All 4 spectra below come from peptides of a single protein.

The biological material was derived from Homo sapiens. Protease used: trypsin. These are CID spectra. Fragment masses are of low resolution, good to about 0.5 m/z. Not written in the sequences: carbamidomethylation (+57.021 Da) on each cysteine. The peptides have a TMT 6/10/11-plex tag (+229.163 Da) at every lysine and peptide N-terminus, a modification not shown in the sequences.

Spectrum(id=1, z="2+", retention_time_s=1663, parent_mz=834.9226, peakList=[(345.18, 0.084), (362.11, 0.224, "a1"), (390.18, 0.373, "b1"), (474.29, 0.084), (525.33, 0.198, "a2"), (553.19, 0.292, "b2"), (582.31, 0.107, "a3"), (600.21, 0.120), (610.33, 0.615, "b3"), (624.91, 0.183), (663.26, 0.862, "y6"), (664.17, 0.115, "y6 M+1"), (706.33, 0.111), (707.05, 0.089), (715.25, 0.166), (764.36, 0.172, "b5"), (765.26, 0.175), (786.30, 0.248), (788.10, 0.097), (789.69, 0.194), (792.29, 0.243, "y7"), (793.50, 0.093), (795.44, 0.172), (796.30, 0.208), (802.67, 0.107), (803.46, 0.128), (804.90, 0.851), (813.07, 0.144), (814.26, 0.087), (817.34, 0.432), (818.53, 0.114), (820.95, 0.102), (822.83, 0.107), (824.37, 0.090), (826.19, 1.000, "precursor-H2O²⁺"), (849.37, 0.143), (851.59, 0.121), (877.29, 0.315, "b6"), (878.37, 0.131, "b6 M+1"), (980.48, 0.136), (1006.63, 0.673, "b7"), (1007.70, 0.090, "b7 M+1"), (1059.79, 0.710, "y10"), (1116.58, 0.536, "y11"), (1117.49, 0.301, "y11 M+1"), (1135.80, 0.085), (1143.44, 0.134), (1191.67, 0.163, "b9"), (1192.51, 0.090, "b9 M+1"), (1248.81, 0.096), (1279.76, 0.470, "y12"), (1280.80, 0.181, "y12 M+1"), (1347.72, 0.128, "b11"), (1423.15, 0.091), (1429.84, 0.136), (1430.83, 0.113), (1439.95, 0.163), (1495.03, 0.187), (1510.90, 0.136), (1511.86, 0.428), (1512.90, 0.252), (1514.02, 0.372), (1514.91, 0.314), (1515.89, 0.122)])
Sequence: CYGPGIEGQGVFR
Reliability: high
Alternatives: none

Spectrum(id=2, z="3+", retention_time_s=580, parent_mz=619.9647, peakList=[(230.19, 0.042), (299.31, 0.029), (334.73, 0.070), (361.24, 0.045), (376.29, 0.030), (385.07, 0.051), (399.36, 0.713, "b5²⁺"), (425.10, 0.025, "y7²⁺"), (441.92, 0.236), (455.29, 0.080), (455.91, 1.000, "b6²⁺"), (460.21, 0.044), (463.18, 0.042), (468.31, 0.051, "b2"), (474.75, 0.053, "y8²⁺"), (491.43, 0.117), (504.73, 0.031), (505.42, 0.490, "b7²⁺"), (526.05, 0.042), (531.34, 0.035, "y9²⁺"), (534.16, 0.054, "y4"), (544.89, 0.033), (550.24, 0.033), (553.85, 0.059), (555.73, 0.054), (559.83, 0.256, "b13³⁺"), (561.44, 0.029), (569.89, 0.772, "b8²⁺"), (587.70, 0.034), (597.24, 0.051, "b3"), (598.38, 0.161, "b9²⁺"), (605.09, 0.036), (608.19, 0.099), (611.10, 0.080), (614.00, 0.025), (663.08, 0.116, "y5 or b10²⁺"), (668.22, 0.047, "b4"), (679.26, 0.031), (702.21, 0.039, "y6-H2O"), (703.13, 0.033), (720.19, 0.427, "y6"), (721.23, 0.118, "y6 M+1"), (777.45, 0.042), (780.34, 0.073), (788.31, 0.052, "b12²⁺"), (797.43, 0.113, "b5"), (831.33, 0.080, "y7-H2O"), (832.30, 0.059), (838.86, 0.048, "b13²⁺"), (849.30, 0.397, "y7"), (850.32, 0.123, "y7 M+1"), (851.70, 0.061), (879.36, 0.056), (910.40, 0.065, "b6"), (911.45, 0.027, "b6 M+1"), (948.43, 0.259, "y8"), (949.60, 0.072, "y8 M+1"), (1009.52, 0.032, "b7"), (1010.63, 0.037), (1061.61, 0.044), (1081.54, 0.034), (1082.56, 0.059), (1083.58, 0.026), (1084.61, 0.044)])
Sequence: THEAEIVEGENHTY
Reliability: high
Alternatives: none

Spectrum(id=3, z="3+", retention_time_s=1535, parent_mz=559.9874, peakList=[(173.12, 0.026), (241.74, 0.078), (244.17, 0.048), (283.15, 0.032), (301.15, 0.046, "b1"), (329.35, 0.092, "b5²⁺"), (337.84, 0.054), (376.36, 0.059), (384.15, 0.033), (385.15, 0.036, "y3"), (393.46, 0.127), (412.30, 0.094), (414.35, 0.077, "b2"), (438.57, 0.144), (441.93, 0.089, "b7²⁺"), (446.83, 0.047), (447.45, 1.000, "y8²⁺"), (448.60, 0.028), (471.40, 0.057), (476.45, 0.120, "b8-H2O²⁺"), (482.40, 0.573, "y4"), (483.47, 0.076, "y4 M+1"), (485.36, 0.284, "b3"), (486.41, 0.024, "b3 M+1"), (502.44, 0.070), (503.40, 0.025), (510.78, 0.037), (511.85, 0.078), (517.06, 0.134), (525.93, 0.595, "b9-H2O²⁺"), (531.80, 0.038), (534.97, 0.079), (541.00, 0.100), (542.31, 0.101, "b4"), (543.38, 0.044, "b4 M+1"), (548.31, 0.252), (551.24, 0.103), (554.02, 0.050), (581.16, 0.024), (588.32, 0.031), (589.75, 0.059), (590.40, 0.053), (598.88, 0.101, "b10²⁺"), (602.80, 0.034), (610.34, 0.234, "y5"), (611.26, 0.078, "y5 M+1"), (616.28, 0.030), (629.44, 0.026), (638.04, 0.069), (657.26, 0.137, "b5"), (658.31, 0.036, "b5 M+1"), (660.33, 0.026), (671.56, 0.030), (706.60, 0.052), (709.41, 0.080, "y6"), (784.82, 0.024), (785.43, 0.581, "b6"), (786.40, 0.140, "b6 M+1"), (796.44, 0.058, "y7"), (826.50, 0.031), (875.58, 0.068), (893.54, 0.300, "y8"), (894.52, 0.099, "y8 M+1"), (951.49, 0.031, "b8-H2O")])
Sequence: ALAGDQPSVQPPLR
Reliability: high
Alternatives: none

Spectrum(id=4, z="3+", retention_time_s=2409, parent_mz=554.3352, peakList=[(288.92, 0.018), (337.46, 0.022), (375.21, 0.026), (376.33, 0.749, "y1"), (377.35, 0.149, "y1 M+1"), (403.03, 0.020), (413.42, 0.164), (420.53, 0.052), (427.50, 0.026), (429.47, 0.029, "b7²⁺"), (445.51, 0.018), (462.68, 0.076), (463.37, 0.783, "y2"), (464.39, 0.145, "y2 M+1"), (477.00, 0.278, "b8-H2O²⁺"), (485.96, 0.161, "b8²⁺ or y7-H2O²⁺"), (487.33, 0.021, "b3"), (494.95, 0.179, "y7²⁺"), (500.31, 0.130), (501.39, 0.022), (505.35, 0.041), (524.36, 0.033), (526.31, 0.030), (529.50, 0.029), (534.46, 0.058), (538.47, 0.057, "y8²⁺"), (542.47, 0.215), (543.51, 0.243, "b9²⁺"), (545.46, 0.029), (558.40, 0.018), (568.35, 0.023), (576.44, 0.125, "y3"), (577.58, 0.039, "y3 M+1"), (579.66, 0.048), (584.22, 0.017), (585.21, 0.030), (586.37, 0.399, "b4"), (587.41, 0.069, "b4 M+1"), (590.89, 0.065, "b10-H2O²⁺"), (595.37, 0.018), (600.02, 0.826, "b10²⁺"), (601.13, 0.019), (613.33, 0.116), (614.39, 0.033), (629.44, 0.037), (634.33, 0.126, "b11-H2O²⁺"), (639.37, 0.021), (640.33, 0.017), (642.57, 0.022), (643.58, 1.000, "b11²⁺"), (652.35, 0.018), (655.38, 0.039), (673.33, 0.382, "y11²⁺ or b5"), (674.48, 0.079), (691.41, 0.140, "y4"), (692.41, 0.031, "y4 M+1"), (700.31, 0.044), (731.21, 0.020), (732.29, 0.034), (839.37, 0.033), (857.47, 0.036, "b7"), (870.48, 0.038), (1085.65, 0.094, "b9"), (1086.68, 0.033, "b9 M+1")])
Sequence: SVAVSPSLDLSK
Reliability: high
Alternatives: none

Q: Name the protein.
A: Filamin-A (FLNA, P21333).